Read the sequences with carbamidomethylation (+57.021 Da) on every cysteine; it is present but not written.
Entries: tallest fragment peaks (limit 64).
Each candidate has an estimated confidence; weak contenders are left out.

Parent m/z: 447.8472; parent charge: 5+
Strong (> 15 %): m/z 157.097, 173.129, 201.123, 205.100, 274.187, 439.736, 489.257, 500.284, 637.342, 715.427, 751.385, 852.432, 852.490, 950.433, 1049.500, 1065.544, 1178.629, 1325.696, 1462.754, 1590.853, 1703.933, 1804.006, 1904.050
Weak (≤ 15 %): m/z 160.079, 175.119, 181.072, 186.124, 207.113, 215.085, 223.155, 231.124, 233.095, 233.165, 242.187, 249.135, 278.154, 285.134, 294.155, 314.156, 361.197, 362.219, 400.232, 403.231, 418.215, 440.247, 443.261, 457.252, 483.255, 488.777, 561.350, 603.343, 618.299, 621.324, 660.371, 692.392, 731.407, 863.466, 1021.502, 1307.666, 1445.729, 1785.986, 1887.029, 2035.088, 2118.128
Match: VTMTVLKHFINVTNHPEVR
Posterior probability: 99%
Calculated mass: 2234.1994 Da; Precursor mass error: +0.1 ppm; Matched intensity: 57%; Taxon: Nematostella vectensis; Observed mass: 2234.200 Da; Residues the ladder does not order: V1-T2, T4-V5, N11-V12
Interpreted peaks:
y4	500.284
y12	1462.754
y16	1904.050
TM-CO internal	205.100
y2	274.187
y9	1065.544
y7	852.432
a2	173.129
y11	1325.696
y5	637.342
y6	751.385
y13	1590.853
y14	1703.933
b2	201.123
y10	1178.629
y16-NH3	1887.029
y1	175.119
TM internal	233.095
y12-NH3	1445.729
HF internal	285.134
y3	403.231
y17	2035.088
y18-H2O	2118.128
y15-NH3	1785.986
LK internal	242.187
b3-H2O	314.156
TM-H2O internal	215.085
y4-NH3	483.255
b12 2+	692.392

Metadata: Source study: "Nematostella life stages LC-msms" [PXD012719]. The analysed material came from Nematostella vectensis. Protease for the digest: trypsin. Data acquired on Q Exactive. The software merged each recognised isotope cluster into one peak at charge 1.